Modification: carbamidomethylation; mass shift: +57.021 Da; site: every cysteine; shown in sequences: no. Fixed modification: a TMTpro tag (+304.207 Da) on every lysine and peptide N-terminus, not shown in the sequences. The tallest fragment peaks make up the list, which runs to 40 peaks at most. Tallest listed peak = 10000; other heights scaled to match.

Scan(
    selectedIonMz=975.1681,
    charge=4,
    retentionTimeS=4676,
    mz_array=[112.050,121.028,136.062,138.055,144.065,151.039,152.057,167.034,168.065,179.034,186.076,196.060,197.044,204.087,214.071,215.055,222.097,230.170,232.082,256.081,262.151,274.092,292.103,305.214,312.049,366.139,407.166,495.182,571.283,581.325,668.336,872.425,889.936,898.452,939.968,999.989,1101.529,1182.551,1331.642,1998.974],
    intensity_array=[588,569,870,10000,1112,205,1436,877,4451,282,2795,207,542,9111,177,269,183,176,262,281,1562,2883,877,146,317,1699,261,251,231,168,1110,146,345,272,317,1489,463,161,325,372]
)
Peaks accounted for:
- y2 +SR, 262.151
- y5 +PPD, 571.283
- y6 +P, 668.336
- y8 +GF, 872.425
- y10 +QT, 1101.529
- b2 +FE, 581.325
- ox HexNAc fragment, 138.055
- ox HexNAc fragment, 144.065
- ox HexNAc-2H2O, 168.065
- ox HexNAc-H2O, 186.076
- ox HexNAc, 204.087
- ox HexHexNAc, 366.139
- Y0^2, 898.452
- Y1^2, 999.989
- Y3^2, 1182.551
- Y1, 1998.974
- cleaved tag, 305.214
Proposed sequence: FENQTGFPPPDSR with an N-glycan of about 2102 Da, composition not settled
P(correct): 0.90
Measured neutral mass: 3896.643 Da

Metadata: Species: Homo sapiens. Proteolytic enzyme: trypsin. Fragment spectra were generated by HCD and measured on Orbitrap Exploris 480.